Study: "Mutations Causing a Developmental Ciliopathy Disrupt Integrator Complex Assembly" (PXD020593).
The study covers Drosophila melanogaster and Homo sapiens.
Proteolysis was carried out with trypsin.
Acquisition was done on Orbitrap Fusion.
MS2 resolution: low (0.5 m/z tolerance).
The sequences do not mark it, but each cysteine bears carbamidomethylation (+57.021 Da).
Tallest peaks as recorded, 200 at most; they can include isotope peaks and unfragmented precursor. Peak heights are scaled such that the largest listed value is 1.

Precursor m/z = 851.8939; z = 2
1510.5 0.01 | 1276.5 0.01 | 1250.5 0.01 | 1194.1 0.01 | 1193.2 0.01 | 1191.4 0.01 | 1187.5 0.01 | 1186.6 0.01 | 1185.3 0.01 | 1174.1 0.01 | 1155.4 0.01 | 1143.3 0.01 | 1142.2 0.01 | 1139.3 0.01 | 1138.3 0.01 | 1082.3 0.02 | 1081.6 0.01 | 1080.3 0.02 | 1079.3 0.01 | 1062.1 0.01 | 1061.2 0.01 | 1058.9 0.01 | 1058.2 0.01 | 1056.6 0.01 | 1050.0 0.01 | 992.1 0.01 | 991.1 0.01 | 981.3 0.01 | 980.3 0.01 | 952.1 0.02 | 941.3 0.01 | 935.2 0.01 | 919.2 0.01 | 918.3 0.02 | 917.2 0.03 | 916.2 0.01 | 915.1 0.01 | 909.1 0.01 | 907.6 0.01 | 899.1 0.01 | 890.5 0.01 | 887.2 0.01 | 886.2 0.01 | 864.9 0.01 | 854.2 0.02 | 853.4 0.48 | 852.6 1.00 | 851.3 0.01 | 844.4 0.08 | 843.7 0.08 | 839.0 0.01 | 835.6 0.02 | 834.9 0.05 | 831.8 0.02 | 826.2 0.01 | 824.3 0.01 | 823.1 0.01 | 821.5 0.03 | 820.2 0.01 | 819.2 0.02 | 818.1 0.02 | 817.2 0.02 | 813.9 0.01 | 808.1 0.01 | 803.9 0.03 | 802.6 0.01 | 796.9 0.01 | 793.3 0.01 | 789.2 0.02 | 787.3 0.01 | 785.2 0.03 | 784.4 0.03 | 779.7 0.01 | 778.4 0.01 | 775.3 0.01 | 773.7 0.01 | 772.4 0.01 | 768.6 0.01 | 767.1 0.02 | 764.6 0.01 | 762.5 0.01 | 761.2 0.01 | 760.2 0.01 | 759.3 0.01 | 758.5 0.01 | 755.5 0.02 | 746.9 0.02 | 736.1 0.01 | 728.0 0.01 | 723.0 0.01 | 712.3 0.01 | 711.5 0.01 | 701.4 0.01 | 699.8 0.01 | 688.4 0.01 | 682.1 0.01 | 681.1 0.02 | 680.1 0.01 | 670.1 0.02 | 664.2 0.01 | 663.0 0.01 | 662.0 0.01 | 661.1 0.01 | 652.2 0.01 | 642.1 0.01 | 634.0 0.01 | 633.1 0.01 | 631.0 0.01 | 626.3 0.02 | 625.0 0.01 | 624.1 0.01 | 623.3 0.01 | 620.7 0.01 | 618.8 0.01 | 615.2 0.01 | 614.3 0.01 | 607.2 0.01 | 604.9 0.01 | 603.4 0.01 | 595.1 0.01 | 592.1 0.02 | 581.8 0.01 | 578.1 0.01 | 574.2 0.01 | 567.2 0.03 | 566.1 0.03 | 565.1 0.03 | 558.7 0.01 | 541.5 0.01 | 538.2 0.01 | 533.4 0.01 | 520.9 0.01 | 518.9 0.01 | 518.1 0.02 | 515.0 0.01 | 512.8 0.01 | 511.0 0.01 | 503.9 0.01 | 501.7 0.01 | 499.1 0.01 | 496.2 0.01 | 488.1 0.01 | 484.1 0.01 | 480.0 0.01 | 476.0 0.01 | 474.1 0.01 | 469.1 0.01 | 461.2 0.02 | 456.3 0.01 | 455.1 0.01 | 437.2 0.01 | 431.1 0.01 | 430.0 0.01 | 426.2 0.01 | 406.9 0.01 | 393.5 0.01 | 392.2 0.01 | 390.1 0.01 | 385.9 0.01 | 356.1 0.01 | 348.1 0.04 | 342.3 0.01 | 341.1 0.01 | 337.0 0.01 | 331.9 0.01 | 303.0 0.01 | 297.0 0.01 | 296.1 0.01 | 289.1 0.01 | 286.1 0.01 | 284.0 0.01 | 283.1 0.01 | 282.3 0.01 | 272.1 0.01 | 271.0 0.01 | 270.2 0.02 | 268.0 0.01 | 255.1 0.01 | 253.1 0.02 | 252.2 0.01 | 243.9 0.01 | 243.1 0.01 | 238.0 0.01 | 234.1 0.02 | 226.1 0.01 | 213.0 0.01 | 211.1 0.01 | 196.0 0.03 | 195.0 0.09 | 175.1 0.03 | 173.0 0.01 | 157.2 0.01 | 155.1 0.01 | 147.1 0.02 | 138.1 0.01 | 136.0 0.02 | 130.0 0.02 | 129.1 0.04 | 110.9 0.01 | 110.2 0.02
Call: HGTGTGLYVHDMMQR
Match probability: 0.98
PTMs: none
Formula: C71H111N23O22S2
Bond coverage: 9 of 14
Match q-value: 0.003
Source protein: Integrator complex subunit 3 (IntS3, Q7PLS8)
Organism: Drosophila melanogaster
Precursor neutral mass: 1701.773 Da
Assigned peaks:
ion	m/z
imm(Y)	136.0
y1	175.1
b2	195.0
a3	268.0
y2-NH3	286.1
b3	296.1
y2	303.0
a5	426.2
b6	511.0
y4	565.1
y5	680.1
b8	787.3
y6	817.2
p-NH3(2+)	843.7
b14-H2O	1510.5